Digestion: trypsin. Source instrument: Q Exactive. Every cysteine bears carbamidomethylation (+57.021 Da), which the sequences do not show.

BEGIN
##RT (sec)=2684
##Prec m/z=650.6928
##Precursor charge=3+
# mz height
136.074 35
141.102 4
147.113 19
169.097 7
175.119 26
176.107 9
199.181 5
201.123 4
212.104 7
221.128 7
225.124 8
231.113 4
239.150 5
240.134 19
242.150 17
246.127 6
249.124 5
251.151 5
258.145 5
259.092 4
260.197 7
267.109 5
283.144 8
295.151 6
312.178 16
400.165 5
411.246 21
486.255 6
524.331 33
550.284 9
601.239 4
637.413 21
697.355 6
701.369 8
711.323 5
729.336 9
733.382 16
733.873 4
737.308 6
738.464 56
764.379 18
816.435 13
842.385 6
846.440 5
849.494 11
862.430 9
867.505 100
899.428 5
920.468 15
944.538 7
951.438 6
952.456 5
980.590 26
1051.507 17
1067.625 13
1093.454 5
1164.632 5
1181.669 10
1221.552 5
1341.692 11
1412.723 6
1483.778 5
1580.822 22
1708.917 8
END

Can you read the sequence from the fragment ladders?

A neutral mass of 1949.057 Da follows from the precursor at m/z 650.6928 with charge 3+.

Take water plus a proton (19.018) as the start and read the y series from the C-terminus:
y1 175.119: +156.101 = R
y2 312.178: +137.059 = H
y3 411.246: +99.068 = V
y4 524.331: +113.085 = L/I
y5 637.413: +113.082 = L/I
y6 738.464: +101.051 = T
y7 867.505: +129.041 = E
y8 980.590: +113.085 = L/I
y9 1067.625: +87.035 = S
y10 1181.669: +114.044 = N
y11 1341.692: +160.023 = C(+57.02)
y12 1412.723: +71.031 = A
y13 1483.778: +71.055 = A
y14 1580.822: +97.044 = P
y15 1708.917: +128.095 = K
What is left from the last y ion to MH+: 241.15 = possibly L/I + Q (order not shown)

These singly charged ions give only part of the sequence: <gap 241.15>KPAACNSLETLLVHR. I and L are not distinguished.

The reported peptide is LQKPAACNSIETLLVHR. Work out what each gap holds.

241.15: LQ, 241.143 by calculation
Calculated mass 1949.052 Da; observed 1949.057 Da.

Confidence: almost certain
Assignments: y(1) = 175.119; y(2) = 312.178; y(3) = 411.246; y(4) = 524.331; y(5) = 637.413; y(6) = 738.464; y(7) = 867.505; y(8) = 980.590; y(9) = 1067.625; y(10) = 1181.669; y(11) = 1341.692; y(12) = 1412.723; y(13) = 1483.778; y(14) = 1580.822; y(15) = 1708.917; b(2) = 242.150; y(2)-NH3 = 295.151; y(7)-H2O = 849.494; y(10)-NH3 = 1164.632; y(13)-H2O²⁺ = 733.382; y(13)-NH3²⁺ = 733.873; b(2)-NH3 = 225.124; int. PA-CO = 141.102; int. PA = 169.097; int. SI = 201.123; int. PAA = 240.134; int. PAAC = 400.165; int. PAACNS = 601.239